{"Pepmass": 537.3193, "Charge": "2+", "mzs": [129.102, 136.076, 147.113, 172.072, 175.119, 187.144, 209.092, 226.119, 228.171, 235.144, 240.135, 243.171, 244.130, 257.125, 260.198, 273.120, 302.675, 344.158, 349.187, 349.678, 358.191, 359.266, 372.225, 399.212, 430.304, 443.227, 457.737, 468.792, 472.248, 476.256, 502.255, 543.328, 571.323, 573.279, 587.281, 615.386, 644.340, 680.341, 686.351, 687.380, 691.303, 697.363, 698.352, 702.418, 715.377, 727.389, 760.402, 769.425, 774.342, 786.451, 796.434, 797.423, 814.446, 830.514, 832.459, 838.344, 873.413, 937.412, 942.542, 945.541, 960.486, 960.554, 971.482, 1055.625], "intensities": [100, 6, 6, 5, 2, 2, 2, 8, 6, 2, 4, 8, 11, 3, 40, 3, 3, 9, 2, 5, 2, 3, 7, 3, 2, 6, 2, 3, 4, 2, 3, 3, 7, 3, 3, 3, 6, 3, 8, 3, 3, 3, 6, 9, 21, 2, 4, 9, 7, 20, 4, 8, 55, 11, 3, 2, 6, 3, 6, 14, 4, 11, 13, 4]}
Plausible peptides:
  KDKSGQAVKL [very strong]
PTMs: none
Theoretical neutral mass: 1072.6241 Da
Precursor mass error: -0.0 ppm
Intensity explained: 53%
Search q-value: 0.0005
Protein: E2F-associated phosphoprotein (CELE_F48E8.2, Q09395)
Position in protein: 187-196
Organism: Caenorhabditis elegans
Observed mass: 1072.624 Da
Residues the ladder does not order: G5-Q6
Fragment ions: 226.119: b2-H2O | 228.171: int. VK | 243.171: y2-NH3 | 244.130: b2 | 257.125: int. GQA | 260.198: y2 | 273.120: int. SGQ | 344.158: int. SGQA | 349.187: b7-H2O++ | 349.678: b7-NH3++ | 358.191: b7++ | 359.266: y3 | 372.225: b3 | 399.212: b8-NH3++ | 430.304: y4 | 615.386: y6 | 644.340: b6 | 687.380: a7 | 697.363: b7-H2O | 698.352: b7-NH3 | 702.418: y7 | 715.377: b7 | 786.451: a8 | 796.434: b8-H2O | 797.423: b8-NH3 | 814.446: b8 | 830.514: y8 | 942.542: b9 | 945.541: y9

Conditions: Origin (species): Caenorhabditis elegans. Sample conditions: strain: syp-4::ha(ie29); gfp::cosa-1(meIs8); genotype: HA-tagged SYP-4, GFP-tagged COSA-1; material: meiotic nuclei from germline; time: young adult (48 hours after L1); medium: peptone-enriched nematode growth medium with E. coli OP50; treatment: bait: anti-HA antibody (SYP-4::HA); extract: anti-HA immunoprecipitation, in-gel digestion. Proteins were digested with chymotrypsin.